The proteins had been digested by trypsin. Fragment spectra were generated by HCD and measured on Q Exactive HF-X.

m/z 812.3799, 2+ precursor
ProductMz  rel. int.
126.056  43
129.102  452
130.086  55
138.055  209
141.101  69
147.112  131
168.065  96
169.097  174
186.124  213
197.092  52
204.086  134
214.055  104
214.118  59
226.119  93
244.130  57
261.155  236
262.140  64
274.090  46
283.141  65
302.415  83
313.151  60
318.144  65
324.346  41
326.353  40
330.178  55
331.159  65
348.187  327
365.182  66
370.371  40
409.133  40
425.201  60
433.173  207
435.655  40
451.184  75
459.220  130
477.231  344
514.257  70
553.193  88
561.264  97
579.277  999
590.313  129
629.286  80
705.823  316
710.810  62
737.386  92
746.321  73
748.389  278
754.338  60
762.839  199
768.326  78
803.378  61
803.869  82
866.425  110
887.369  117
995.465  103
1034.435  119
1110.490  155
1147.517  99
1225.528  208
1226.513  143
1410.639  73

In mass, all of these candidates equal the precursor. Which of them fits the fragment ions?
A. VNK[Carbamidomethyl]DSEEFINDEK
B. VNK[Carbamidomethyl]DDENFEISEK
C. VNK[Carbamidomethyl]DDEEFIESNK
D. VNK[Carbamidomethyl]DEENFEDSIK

C, VNK[Carbamidomethyl]DDEEFIESNK. The counts of b and y ions that match are 8 for A, 11 for B, 19 for C and 8 for D.

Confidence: 0.90
Explained peaks:
y1-H2O 129.10
y1-NH3 130.09
y1 147.11
a2 186.12
b2-NH3 197.09
b2 214.12
y2-NH3 244.13
y2 261.16
y3-H2O 330.18
y3-NH3 331.16
y3 348.19
y7-NH3++ 425.20
y4-H2O 459.22
y4 477.23
b4 514.26
y5 590.31
b5 629.29
y11++ 705.82
y6 737.39
y12-NH3++ 754.34
y12++ 762.84
parent-H2O++ 803.38
parent-NH3++ 803.87
y7 866.43
b7 887.37
y8 995.47
b8 1034.44
y9 1110.49
b9 1147.52
y10 1225.53
y11 1410.64